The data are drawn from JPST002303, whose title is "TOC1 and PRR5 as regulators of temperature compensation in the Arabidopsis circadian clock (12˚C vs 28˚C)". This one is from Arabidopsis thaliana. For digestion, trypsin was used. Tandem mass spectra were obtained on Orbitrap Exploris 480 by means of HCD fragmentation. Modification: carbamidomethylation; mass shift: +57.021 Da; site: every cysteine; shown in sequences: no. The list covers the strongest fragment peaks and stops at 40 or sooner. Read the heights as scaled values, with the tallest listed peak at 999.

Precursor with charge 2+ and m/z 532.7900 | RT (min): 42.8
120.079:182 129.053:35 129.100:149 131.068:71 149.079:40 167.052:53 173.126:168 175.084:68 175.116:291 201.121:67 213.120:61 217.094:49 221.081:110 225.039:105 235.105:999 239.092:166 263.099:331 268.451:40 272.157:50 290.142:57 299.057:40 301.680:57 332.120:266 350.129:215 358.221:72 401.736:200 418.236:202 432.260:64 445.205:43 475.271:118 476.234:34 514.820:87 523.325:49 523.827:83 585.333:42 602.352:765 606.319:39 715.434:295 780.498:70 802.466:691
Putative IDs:
1. DFSLALKDR (prob. 99%)
Mods: none
Formula: C47H77N13O15
Neutral mass: 1063.565 Da
Matched peaks: 120.079 is immonium F | 173.126 is internal SL-28 | 175.116 is y(1) | 201.121 is internal SL | 235.105 is a(2) | 263.099 is b(2) | 272.157 is internal SLA | 290.142 is y(2) | 301.680 is y(5)^2 | 332.120 is b(3)-18 | 350.129 is b(3) | 358.221 is y(6)^2 | 401.736 is y(7)^2 | 418.236 is y(3) | 445.205 is b(4)-18 | 475.271 is y(8)^2 | 602.352 is y(5) | 715.434 is y(6) | 802.466 is y(7)